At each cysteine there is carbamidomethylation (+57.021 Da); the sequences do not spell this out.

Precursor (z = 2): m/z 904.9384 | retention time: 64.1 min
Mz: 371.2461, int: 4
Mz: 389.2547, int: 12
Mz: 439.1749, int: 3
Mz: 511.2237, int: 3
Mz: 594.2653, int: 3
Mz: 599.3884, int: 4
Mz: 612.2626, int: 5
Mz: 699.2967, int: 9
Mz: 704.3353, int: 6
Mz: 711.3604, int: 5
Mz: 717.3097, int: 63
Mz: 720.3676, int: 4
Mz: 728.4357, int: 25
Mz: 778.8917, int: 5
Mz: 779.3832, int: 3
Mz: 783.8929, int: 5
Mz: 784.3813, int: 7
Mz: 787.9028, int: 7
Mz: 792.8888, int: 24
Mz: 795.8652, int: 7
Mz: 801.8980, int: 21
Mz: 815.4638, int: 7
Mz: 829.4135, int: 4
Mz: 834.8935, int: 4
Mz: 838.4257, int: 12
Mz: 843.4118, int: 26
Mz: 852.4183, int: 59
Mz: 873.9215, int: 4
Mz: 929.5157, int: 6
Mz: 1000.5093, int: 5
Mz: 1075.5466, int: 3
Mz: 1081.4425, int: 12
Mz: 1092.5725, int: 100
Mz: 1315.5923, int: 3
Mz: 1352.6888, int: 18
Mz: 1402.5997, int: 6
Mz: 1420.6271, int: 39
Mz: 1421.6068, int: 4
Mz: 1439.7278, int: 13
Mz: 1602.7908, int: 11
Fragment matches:
371.2461  b3-H2O
389.2547  b3
439.1749  y4-H2O
599.3884  b5
612.2626  internal-PYSYT
699.2967  y6-H2O
711.3604  b12-H2O++
717.3097  y6
720.3676  b12++
728.4357  b6
792.8888  b13-H2O++
801.8980  b13++
815.4638  b7
843.4118  b14-H2O++
852.4183  b14++
929.5157  b8
1075.5466  b9-NH3
1081.4425  y9
1092.5725  b9
1352.6888  b11
1402.5997  y12-H2O
1420.6271  y12
1439.7278  b12
1602.7908  b13
Assignment: KFLPLESNYPYSYTS - 99%
Formula: C86H121N17O26
Precursor error: -2.6 ppm
Share of listed intensity explained: 85%
Cleavages seen: 10 of 14
Source protein: Serine-repeat antigen protein 6 (SERA6, Q9TY96)
Protein's organism: Plasmodium falciparum
Measured neutral mass: 1807.862 Da
Order not fixed by the main ion series: K1-L3, P4-L5, P10-Y11

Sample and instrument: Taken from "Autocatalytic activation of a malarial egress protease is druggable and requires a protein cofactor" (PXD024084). Sample species: Plasmodium falciparum 3D7. Proteins were subjected to digestion with trypsin. Acquisition details: instrument Orbitrap Fusion Lumos, fragmentation CID.